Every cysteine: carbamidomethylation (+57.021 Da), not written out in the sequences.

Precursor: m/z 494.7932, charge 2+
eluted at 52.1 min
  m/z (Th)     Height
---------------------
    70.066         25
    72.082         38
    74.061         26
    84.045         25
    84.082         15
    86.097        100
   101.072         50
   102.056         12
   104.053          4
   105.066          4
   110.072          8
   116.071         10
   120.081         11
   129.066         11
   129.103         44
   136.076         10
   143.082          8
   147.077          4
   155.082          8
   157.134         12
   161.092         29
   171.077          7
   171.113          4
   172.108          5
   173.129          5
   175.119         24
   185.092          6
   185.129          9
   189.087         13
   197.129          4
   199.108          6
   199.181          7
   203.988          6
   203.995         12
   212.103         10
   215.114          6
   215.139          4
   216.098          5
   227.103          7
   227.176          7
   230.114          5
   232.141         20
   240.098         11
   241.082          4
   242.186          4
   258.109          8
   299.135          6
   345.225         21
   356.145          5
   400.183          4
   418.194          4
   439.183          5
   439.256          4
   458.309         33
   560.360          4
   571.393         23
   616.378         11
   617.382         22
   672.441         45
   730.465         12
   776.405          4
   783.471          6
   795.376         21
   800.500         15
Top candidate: TSQTLLLGR, high, 99%
Precursor mass error: +0.6 ppm
Explained intensity: 56%
Bonds covered: 7 of 8
Measured neutral mass: 987.572 Da
Order taken from the database: T1-S2
Ions assigned: 86.10 [immonium L/I], 101.07 [immonium Q], 672.44 [y6], 458.31 [y4], 161.09 [a2], 74.06 [a1], 84.05 [immonium Q-NH3], 175.12 [y1], 571.39 [y5], 345.23 [y3], 232.14 [y2], 800.50 [y7], 189.09 [b2], 212.10 [QT-H2O internal], 171.08 [b2-H2O], 227.18 [LL internal], 199.18 [LL-CO internal], 299.14 [b3-H2O], 783.47 [y7-NH3], 215.11 [y2-NH3], 216.10 [SQ internal], 230.11 [QT internal], 197.13 [TL-H2O internal], 215.14 [TL internal], 400.18 [b4-H2O], 418.19 [b4], 171.11 [LG internal]

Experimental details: Protein cleavage by trypsin. Instrument: Q Exactive.